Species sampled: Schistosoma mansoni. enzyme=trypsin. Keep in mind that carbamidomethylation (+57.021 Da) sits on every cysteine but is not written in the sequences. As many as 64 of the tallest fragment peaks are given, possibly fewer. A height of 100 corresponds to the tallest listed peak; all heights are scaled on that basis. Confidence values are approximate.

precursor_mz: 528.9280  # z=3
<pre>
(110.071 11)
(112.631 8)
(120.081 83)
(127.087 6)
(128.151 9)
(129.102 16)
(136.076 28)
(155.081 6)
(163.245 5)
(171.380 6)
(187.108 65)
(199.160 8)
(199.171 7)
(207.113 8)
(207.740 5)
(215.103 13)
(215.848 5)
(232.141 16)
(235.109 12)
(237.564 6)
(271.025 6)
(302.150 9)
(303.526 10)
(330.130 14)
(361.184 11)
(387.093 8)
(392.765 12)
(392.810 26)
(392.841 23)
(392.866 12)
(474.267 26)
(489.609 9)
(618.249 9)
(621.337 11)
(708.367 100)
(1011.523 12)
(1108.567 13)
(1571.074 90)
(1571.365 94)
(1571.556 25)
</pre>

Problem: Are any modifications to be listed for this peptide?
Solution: No modifications to list.

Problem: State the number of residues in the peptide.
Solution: It has 14 residues.

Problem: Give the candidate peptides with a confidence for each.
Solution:
#1 DVDFPGFVSFLEGR (0.99)

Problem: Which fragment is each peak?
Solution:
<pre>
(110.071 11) ?
(112.631 8) ?
(120.081 83) immonium F
(127.087 6) int PG-CO
(128.151 9) ?
(129.102 16) ?
(136.076 28) ?
(155.081 6) int PG
(163.245 5) ?
(171.380 6) ?
(187.108 65) a2
(199.160 8) ?
(199.171 7) ?
(207.113 8) int SF-CO
(207.740 5) ?
(215.103 13) b2
(215.848 5) ?
(232.141 16) y2
(235.109 12) int SF
(237.564 6) ?
(271.025 6) ?
(302.150 9) int FPG
(303.526 10) ?
(330.130 14) b3
(361.184 11) y3
(387.093 8) ?
(392.765 12) ?
(392.810 26) ?
(392.841 23) ?
(392.866 12) ?
(474.267 26) y4
(489.609 9) ?
(618.249 9) ?
(621.337 11) y5
(708.367 100) y6
(1011.523 12) y9
(1108.567 13) ?
(1571.074 90) ?
(1571.365 94) ?
(1571.556 25) ?
</pre>

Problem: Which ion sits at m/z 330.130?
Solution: m/z 330.130 corresponds to b3, i.e. the first 3 residues (DVD), charge 1+.

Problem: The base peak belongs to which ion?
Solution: m/z 708.367 is identified as y6, representing the last 6 residues (SFLEGR), charge 1+.